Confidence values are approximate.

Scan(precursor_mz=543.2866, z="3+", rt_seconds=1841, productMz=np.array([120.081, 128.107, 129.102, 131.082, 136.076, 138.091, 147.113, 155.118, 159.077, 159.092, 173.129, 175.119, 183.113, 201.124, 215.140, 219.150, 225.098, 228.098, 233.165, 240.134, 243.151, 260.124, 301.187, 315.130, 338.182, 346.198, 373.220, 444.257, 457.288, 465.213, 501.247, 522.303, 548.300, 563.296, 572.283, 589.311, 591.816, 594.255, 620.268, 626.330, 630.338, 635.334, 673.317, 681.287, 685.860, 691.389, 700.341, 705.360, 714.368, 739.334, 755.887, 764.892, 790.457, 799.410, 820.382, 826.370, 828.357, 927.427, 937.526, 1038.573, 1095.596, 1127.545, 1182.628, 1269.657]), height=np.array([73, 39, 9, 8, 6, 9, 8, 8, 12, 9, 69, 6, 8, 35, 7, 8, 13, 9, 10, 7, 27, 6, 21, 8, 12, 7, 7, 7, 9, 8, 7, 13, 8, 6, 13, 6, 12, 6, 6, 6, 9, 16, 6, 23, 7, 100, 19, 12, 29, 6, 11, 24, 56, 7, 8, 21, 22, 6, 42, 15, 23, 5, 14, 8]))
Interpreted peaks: 120.081 imm. F | 129.102 y1-H2O | 131.082 TG-CO internal | 147.113 y1 | 159.077 TG internal | 173.129 a2 | 183.113 b2-H2O | 201.124 b2 | 240.134 b3-H2O | 260.124 TGT internal | 301.187 y3 | 346.198 y6^2 | 457.288 y4 | 548.300 y10^2 | 591.816 y11^2 | 626.330 y12-H2O^2 | 635.334 y12^2 | 673.317 b8-H2O | 685.860 y13^2 | 691.389 y6 | 705.360 y14-H2O^2 | 714.368 y14^2 | 755.887 y15-H2O^2 | 764.892 y15^2 | 790.457 y7 | 820.382 b9-H2O | 937.526 y8 | 1038.573 y9 | 1095.596 y10 | 1182.628 y11 | 1269.657 y12
Candidates: {"VTGTSSGTFVFSRPGK": "secure"}
Calculated monoisotopic mass: 1626.8366 Da | Mass error: +0.9 ppm | Bond coverage: 13 of 15 | Order not shown by the fragments: F11-S12, P14-G15

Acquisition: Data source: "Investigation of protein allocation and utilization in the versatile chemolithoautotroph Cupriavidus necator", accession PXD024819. Taxon: Cupriavidus necator H16. Conditions of this sample: strain: H16 (DSM 428); genome: GCA_000009285.2; material: whole cells; setting: chemostat steady state; medium: minimal medium, ammonium limitation (fructose carbon source); dilution rate: 0.20 per hour. The protease here was trypsin. Instrument and fragmentation method: Q Exactive HF, HCD.